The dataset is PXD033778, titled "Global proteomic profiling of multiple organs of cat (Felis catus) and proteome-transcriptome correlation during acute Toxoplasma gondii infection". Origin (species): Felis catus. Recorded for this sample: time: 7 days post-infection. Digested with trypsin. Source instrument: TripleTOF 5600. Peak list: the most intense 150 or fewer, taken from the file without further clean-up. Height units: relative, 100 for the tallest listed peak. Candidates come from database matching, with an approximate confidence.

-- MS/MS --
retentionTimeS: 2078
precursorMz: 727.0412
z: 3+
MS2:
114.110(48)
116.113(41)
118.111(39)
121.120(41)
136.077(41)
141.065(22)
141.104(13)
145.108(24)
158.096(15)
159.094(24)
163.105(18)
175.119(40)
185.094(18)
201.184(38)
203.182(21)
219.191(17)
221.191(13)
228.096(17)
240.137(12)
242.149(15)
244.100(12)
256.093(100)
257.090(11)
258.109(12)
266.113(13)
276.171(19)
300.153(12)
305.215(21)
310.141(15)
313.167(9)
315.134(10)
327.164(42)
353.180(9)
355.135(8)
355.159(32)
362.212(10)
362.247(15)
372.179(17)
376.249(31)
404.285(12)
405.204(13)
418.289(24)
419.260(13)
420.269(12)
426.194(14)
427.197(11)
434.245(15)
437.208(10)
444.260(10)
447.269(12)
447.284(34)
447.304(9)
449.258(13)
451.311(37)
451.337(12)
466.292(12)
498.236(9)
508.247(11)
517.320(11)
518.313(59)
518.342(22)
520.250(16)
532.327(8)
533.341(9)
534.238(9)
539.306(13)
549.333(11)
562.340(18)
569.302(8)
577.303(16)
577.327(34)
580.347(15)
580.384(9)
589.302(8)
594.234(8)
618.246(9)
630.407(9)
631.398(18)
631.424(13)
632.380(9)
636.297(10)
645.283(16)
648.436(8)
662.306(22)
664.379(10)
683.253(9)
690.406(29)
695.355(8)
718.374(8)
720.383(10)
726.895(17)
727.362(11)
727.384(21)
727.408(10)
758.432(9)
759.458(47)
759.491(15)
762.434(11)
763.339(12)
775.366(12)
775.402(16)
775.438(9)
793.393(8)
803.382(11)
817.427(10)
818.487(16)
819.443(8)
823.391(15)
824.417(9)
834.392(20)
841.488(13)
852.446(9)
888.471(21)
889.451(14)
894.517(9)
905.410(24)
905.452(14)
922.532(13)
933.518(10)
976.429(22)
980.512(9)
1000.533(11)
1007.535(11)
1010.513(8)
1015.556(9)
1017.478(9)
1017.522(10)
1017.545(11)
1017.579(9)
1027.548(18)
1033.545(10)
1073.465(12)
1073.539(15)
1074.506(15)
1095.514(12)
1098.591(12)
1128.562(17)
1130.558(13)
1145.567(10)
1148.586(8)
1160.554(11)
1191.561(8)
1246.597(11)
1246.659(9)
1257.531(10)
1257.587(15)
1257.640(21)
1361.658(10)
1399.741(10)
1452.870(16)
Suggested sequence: (+304.21)-AAALQYPSPAAAQDMVDR - very high
PTMs: an iTRAQ 8-plex tag on the N-terminus; Formula: C87[13C]7H151N26[15N]O30S; Error: -1.3 ppm; Bonds covered: 12 of 17; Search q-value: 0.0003; From protein: SH3 domain-containing protein (BCAR1, A0ABI7W590); Organism: Felis catus; Residues the ladder does not order: S8-A10, Q13-D14, M15-D17
Assignments:
  518.31 b(3)
  114.11 tag reporter
  759.46 b(5)
  121.12 tag reporter
  116.11 tag reporter
  136.08 Imm-Y
  175.12 y(1)
  118.11 tag reporter
  447.28 b(2)
  376.25 b(1)
  905.41 y(8)
  834.39 y(7)
  631.40 b(4)
  520.25 y(4)
  1257.59 y(12)
  922.53 b(6)
  763.34 y(6)
  1160.55 y(11)
  1399.74 b(12)-NH3
  618.25 y(5)-NH3